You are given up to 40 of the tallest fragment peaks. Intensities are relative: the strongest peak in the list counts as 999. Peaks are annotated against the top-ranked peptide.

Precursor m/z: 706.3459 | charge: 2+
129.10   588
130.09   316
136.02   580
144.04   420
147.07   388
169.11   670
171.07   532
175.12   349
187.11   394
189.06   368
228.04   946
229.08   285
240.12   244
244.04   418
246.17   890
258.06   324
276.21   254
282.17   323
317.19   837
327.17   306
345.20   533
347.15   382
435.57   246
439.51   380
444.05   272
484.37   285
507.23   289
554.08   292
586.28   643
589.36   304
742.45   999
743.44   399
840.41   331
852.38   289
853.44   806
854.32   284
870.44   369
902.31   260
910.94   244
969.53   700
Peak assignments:
ion	m/z
y1	147.07
y2	276.21
y3	347.15
y8	840.41
b2	189.06
b3	246.17
b4	345.20
b5	444.05
y1-H2O	129.10
y6-H3PO4	586.28
y8-H3PO4	742.45
y9-H3PO4	870.44
y10-H3PO4	969.53
b2-H2O	171.07
b3-H2O	228.04
b4-H2O	327.17
a4	317.19
y8-H3PO4 isotope	743.44
Possible identities:
* TSGVVQGVAS(+79.97)VAEK (confidence 99%)
Chemical formula: C56H99N16O24P
Calculated mass: 1410.6756 Da
Species: Mus musculus
Residues the ladder does not order: T1-S2, G7-V11

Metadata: Taxon: Mus musculus. The peptides were measured on Orbitrap Fusion Lumos. Low-resolution MS/MS; allow 0.5 m/z on fragment masses.